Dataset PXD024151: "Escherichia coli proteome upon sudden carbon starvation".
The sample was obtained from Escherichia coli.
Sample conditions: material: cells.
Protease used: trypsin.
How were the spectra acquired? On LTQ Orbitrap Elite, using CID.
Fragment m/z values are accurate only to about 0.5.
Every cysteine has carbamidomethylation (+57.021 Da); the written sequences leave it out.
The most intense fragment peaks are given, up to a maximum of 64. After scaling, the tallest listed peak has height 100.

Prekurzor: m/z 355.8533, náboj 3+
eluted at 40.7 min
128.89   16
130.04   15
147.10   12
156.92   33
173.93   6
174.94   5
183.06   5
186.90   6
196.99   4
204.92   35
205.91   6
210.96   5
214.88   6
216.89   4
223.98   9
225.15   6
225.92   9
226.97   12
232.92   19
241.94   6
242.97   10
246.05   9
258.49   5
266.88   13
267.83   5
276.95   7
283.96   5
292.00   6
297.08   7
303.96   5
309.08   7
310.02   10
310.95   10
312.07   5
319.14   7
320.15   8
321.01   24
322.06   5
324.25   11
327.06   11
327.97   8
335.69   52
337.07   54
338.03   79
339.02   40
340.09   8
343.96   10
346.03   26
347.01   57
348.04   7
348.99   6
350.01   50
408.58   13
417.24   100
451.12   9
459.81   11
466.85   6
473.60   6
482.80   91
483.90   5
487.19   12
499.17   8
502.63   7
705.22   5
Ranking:
1. TMKDGWTVK (prob. 99%)
Mods: none
Precursor mass error: +5.2 ppm
Cleavages seen: 6 of 8
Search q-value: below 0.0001
From protein: Methionine aminopeptidase (map, P0AE20)
Peak identities: 147.10 (y1), 246.05 (y2), 347.01 (y3), 705.22 (y6), 417.24 (y7²⁺), 482.80 (y8²⁺), 232.92 (b2), 128.89 (y1-H2O), 451.12 (b8-H2O²⁺), 204.92 (a2), 266.88 (y4²⁺ or b5²⁺), 343.96 (b3-NH3 or y6-H2O²⁺), 350.01 (p-H2O³⁺)